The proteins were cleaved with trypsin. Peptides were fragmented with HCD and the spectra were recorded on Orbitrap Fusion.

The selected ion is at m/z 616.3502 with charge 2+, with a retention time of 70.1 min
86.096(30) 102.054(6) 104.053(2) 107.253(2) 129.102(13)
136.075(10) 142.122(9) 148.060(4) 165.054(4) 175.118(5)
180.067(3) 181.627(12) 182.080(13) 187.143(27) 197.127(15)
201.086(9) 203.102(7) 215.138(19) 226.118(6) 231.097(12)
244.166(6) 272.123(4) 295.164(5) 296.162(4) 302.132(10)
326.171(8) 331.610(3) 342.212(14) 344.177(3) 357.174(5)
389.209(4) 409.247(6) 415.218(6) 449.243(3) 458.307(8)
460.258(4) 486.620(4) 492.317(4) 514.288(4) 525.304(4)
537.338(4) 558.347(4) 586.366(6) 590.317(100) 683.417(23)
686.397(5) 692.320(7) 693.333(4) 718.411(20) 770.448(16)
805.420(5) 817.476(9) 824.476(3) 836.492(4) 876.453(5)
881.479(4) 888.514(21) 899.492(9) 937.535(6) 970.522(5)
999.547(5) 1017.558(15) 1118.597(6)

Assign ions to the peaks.
590.317 [y(5)], 86.096 [L/I immonium], 187.143 [a(2)], 888.514 [y(8)], 718.411 [y(6)], 215.138 [b(2)], 197.127 [b(2)-H2O], 1017.558 [y(9)], 182.080 [y(1)], 231.097 [int TE], 302.132 [int TEA], 136.075 [Y immonium], 817.476 [y(7)], 201.086 [int EA], 326.171 [b(3)-H2O], 203.102 [int TE-CO], 102.054 [E immonium], 1118.597 [y(10)], 937.535 [b(9)], 409.247 [y(7)^2], 415.218 [b(4)], 999.547 [y(9)-H2O], 295.164 [y(2)], 836.492 [b(8)], 514.288 [b(5)], 460.258 [b(9)-H2O^2], 296.162 [int PPT], 344.177 [b(3)]

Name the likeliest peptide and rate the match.
ITEAVKPPTLY (confidence 0.99)

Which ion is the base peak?
At m/z 590.317: y(5), corresponding to the last 5 residues (PPTLY), charge 1+.